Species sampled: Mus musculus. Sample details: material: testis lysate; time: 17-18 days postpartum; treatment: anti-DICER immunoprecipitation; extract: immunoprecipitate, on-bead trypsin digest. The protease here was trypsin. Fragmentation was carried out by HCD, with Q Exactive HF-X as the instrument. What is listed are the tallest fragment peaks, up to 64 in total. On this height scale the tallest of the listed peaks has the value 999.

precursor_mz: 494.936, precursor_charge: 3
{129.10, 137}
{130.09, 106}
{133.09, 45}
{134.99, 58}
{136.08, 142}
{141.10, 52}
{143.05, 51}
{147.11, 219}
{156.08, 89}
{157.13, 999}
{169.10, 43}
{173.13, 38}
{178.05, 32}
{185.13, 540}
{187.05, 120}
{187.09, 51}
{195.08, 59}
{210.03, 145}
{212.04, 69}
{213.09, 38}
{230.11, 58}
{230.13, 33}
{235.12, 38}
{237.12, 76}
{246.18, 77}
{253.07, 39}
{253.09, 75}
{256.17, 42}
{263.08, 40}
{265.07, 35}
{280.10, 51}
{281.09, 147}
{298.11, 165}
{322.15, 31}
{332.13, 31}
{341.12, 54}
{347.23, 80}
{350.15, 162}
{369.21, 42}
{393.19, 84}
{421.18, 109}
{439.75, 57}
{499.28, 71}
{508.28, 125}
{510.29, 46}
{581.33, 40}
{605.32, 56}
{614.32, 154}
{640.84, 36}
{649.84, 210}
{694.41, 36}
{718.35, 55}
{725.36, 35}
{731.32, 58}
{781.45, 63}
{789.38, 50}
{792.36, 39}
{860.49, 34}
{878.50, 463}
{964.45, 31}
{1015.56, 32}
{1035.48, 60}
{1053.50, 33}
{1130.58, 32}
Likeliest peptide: ALAPDHPSLAYTVK (99%)
Modified residues: none
Formula: C68H107N17O20
Calculated monoisotopic mass: 1481.7878 Da
Bonds covered: 12 of 13
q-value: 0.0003
Species: Mus musculus
Precursor neutral mass: 1481.786 Da
Order not fixed by the main ion series: A1-L2
Peak identities:
y1	147.11
y2	246.18
y3	347.23
y4	510.29
y5	581.33
y6	694.41
y7	781.45
y8	878.50
y8++	439.75
y9	1015.56
y9++	508.28
y10	1130.58
y11++	614.32
y12++	649.84
b2	185.13
b3	256.17
b8	789.38
y1-H2O	129.10
y1-NH3	130.09
y8-H2O	860.49
y9-H2O++	499.28
y11-H2O++	605.32
y12-H2O++	640.84
a2	157.13
AP-CO internal	141.10
AP internal	169.10
PD internal	213.09
DH internal	253.09
HPS internal	322.15
PDH internal	350.15
PSLA internal	369.21
APDH internal	421.18
immonium Y	136.08